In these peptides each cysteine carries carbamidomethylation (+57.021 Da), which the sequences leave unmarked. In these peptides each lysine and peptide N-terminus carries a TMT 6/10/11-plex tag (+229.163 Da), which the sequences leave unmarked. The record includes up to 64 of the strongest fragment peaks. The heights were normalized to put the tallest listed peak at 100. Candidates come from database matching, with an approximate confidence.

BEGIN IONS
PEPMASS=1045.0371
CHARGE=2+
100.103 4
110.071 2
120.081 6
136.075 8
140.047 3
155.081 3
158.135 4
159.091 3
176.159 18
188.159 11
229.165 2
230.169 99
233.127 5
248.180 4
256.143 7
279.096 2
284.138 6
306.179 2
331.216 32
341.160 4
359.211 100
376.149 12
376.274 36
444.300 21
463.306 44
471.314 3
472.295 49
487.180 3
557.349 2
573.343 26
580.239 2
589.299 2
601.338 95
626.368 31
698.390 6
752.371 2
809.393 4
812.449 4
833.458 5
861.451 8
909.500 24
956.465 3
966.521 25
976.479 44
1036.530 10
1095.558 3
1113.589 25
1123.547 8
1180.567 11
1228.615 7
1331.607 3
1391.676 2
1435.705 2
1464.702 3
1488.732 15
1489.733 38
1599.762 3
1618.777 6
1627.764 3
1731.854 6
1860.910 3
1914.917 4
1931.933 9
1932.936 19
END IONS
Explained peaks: y1+ = 376.27 | y2+ = 463.31 | y3+ = 626.37 | y4+ = 812.45 | y5+ = 909.50 | y6+ = 966.52 | y7+ = 1113.59 | y8+ = 1228.62 | y9+ = 1391.68 | y10+ = 1488.73 | y11++ = 809.39 | b1+ = 359.21 | b2+ = 472.30 | b3+ = 601.34 | b4+ = 698.39 | b5+ = 861.45 | b6+ = 976.48 | b7+ = 1123.55 | b8+ = 1180.57 | y11-H2O+ = 1599.76 | a1+ = 331.22 | a2+ = 444.30 | a3+ = 573.34 | a5+ = 833.46 | a7+ = 1095.56 | prec-NH3++ = 1036.53 | GP internal = 155.08 | PW-CO internal = 256.14 | YD internal = 279.10 | PW internal = 284.14 | GPW internal = 341.16 | PYD internal = 376.15 | PYDFG internal = 580.24 | immonium F = 120.08 | immonium Y = 136.08 | immonium W = 159.09 | tag ion = 230.17
Leading candidate: EIEPYDFGPWYSK (almost certain)
Elemental formula: C95[13C]8H143N17[15N]2O27
Theoretical neutral mass: 2088.0610 Da
Cleavages seen: 12 of 12
From protein: Transmembrane protein 143 (NEMVEDRAFT_v1g125584, A7SP24)
Organism: Nematostella vectensis
Measured neutral mass: 2088.060 Da

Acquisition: The sample was prepared from Nematostella vectensis. Sample details: material: decellularized mesoglea (extracellular matrix). The protease used was trypsin. Spectra from Q Exactive.